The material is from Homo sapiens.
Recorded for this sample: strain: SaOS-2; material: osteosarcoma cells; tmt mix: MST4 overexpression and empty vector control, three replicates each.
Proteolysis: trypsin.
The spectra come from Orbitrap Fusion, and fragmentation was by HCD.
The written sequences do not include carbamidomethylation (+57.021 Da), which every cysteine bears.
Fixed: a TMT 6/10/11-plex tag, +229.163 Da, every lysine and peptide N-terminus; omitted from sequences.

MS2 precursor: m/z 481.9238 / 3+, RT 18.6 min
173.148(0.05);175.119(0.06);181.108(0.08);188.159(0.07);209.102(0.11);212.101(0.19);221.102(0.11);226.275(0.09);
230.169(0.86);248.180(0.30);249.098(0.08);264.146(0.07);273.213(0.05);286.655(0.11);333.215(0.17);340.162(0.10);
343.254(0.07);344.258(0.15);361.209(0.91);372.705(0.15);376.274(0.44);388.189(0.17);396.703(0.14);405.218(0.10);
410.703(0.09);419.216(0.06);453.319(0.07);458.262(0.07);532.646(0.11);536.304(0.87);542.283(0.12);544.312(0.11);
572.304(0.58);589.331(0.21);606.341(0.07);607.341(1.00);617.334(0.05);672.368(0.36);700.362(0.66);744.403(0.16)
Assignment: MPNQHACK (confidence 99%)
Chemical formula: C55[13C]8H104N16[15N]2O16S2
Calculated monoisotopic mass: 1442.7528 Da
Taxon: Homo sapiens
Stretches of unproven order: none
Fragment annotation: 181.108 int. HA-CO | 209.102 int. HA | 212.101 int. PN | 230.169 tag ion | 333.215 a1 | 340.162 int. PNQ | 361.209 b1 | 372.705 y4^2+ | 376.274 y1 | 410.703 b5-NH3^2+ | 419.216 b5^2+ | 458.262 b2 | 536.304 y2 | 542.283 y7^2+ | 544.312 a3 | 572.304 b3 | 589.331 y3-H2O | 607.341 y3 | 672.368 a4 | 700.362 b4 | 744.403 y4